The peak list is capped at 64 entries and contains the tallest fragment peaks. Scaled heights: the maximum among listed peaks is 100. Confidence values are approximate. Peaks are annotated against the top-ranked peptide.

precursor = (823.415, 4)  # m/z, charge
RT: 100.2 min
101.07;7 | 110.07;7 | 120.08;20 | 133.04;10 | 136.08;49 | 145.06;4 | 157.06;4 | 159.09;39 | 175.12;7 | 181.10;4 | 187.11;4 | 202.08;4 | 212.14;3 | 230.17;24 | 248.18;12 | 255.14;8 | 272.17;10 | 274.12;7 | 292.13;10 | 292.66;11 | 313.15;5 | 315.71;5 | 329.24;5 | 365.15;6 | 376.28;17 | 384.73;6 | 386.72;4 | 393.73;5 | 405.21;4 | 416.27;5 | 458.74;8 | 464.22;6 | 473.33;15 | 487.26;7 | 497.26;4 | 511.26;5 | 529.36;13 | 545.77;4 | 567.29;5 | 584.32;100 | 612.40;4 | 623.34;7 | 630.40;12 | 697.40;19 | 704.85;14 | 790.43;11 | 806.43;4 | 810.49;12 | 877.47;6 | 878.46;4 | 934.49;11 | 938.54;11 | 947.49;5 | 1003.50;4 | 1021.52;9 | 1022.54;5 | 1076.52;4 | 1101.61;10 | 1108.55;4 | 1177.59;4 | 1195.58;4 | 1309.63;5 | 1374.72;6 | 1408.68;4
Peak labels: [(101.07, "immonium Q"), (133.04, "immonium C(cam)"), (136.08, "immonium Y"), (159.09, "immonium W"), (175.12, "y1"), (202.08, "internal GSG"), (230.17, "tag ion"), (329.24, "b1"), (416.27, "b2"), (529.36, "b3"), (612.40, "b4-H2O"), (630.40, "b4"), (790.43, "b5"), (877.47, "b6"), (934.49, "b7"), (1003.50, "b8-H2O"), (1021.52, "b8"), (1108.55, "b9"), (1195.58, "b10"), (1309.63, "b11")]
Top hit: [+229.1629]-VSITC[+57.0215]SGSSSNIGTYTVGWYQQVPGSGLR 90%
Modifications: a TMT 6/10/11-plex tag on the N-terminus and carbamidomethylation on C5 | Elemental formula: C140[13C]4H225N38[15N]O47S | Matched intensity: 36% | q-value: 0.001 | Protein: Ig lamda chain variable region (A0A6B9SCG2) | Protein positions: 20-48 | Protein's organism: Bos taurus | Precursor neutral mass: 3289.631 Da | Order taken from the database: I12-L28

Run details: The sample comes from Bos taurus. Digestion: trypsin. These spectra were measured on Q Exactive.